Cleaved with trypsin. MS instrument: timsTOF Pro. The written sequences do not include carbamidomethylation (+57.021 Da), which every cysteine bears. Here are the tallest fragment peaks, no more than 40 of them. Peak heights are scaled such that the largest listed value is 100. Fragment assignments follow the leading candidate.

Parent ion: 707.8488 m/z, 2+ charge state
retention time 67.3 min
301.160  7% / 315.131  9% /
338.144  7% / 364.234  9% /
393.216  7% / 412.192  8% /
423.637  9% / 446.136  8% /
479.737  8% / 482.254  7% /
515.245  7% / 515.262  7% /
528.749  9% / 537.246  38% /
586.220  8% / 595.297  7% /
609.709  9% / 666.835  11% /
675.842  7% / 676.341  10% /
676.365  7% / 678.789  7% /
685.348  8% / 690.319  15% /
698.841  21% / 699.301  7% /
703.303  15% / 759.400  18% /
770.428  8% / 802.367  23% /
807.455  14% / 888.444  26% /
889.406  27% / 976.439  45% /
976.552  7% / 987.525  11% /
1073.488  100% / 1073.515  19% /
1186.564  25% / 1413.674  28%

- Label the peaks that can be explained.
  1073.488 -> y9+; 976.439 -> y8+; 537.246 -> y9++; 889.406 -> y7+; 1186.564 -> y10+; 802.367 -> y6+; 698.841 -> p-H2O++; 703.303 -> y5+; 595.297 -> b6-H2O+

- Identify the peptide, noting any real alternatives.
  DLLPSSVDSYYR
Conf.: almost certain, 99%
Alternative assignments: -

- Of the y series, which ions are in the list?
  y5, y6, y7, y8, y9 and y10.

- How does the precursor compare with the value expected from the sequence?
  Taking 707.8461 as the calculated m/z, the error equals +3.8 ppm.

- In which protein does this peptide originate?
  Receptor-type tyrosine-protein phosphatase gamma (ca16b, A0A8C9YUF4, Sander lucioperca), residues 240 to 251.